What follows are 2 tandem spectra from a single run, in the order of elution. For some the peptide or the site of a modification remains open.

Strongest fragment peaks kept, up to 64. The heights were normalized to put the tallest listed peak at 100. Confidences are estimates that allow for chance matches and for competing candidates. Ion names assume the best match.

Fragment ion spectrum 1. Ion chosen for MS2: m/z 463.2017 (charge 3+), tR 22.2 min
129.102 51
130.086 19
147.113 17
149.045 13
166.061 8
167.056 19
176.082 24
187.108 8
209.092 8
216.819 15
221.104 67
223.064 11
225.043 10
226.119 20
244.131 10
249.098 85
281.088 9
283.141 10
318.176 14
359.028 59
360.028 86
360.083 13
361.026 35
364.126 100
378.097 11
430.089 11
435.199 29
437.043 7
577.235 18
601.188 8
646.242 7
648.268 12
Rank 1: unknown

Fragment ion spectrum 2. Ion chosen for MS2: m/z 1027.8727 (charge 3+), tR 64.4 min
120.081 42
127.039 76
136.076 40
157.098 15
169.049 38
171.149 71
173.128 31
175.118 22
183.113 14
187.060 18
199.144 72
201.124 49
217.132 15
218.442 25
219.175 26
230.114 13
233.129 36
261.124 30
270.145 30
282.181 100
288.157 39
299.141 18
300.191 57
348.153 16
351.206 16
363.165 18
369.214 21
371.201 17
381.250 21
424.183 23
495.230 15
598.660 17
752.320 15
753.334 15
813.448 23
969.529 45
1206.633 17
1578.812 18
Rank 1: unassigned

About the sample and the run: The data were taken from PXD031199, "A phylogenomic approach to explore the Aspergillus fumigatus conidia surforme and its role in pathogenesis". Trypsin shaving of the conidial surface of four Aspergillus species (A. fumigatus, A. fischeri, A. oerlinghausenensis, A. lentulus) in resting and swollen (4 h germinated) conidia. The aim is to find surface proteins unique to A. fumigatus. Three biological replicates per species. Trypsin shaving of 1e9 conidia for 5 min at 37 C, filtered, acidified, dried; nanoLC (C18, 90 min gradient) on Q Exactive HF, Top15 DDA, positive mode. Peptides were produced with trypsin as the protease. MS used: Q Exactive HF.